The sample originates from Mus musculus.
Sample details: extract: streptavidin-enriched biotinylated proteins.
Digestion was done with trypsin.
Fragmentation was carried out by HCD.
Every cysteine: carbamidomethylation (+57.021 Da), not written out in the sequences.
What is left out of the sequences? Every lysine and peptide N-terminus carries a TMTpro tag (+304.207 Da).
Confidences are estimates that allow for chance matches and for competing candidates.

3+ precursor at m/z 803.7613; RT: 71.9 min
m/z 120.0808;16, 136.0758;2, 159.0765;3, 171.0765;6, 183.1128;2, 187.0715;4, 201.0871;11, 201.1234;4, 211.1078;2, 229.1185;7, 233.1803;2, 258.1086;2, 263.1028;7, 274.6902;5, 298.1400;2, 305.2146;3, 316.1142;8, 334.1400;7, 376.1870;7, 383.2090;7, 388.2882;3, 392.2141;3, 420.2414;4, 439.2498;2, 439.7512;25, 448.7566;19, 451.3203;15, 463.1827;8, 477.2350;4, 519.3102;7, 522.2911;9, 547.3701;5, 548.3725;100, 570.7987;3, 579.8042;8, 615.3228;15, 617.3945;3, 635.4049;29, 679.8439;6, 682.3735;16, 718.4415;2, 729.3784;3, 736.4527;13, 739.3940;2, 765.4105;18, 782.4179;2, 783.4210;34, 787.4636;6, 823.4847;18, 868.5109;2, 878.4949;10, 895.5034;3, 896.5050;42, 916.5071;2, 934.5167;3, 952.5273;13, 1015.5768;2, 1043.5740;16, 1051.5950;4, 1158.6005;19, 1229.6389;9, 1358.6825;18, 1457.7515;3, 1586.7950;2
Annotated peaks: 120.0808 Imm-F, 136.0758 Imm-Y, 159.0765 internal DA-CO, 187.0715 internal DA, 201.0871 internal AE, 201.1234 internal EV-CO, 211.1078 internal EV-H2O, 229.1185 internal EV, 263.1028 internal FD, 274.6902 y2++, 305.2146 whole tag, 316.1142 internal DAE, 334.1400 internal FDA, 376.1870 internal IFD, 420.2414 b1, 451.3203 y1, 463.1827 internal FDAE, 477.2350 internal TIFD, 519.3102 b2, 548.3725 y2, 617.3945 y3-H2O, 635.4049 y3, 682.3735 b3, 718.4415 y4-H2O, 736.4527 y4, 765.4105 b4-H2O, 783.4210 b4, 823.4847 y5, 868.5109 a5, 878.4949 b5-H2O, 896.5050 b5, 934.5167 y6-H2O, 952.5273 y6, 1015.5768 a6, 1043.5740 b6, 1051.5950 y7, 1158.6005 b7, 1229.6389 b8, 1358.6825 b9, 1457.7515 b10, 1586.7950 b11
What it could be:
  DVYTIFDAEVESTSPK (prob. 99%)
Modified residues: only the fixed ones
Chemical formula: C96[13C]14H171N19[15N]4O36
Taxon: Mus musculus
Measured neutral mass: 2408.262 Da
Stretches of unproven order: none